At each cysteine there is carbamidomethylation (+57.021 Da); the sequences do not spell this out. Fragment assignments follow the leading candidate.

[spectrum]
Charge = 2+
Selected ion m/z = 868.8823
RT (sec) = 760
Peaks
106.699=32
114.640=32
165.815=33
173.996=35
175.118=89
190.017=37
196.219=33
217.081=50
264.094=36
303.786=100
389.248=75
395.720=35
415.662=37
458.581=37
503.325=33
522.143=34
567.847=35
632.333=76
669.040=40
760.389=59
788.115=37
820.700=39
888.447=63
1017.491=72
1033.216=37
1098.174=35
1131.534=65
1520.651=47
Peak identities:
- 175.12: y1
- 389.25: y3
- 632.33: y5
- 760.39: y6
- 888.45: y7
- 1017.49: y8
- 1131.53: y9
- 217.08: b2
Sequence: SESTSNNEQQNETIR - secure, 99%
Formula: C66H109N23O32; Calculated monoisotopic mass: 1735.7609 Da; Error: -6.2 ppm; Bond coverage: 8 of 14; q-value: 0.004; Protein match: GRIP and coiled-coil domain-containing protein 2-like isoform X1 (LOC116303111, A0A6P8INM4); Residues: 2165-2179; Observed mass: 1735.750 Da; Stretches of unproven order: S1-E2, S3-N6, N11-E12, T13-I14

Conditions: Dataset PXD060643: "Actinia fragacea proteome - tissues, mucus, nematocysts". Sample organism: Actinia fragacea. Conditions of this sample: extract: SDT buffer protein extract, trypsin digest. The enzyme used for digestion was trypsin. Mass spectrometer: Q Exactive HF. Fragmentation method: HCD.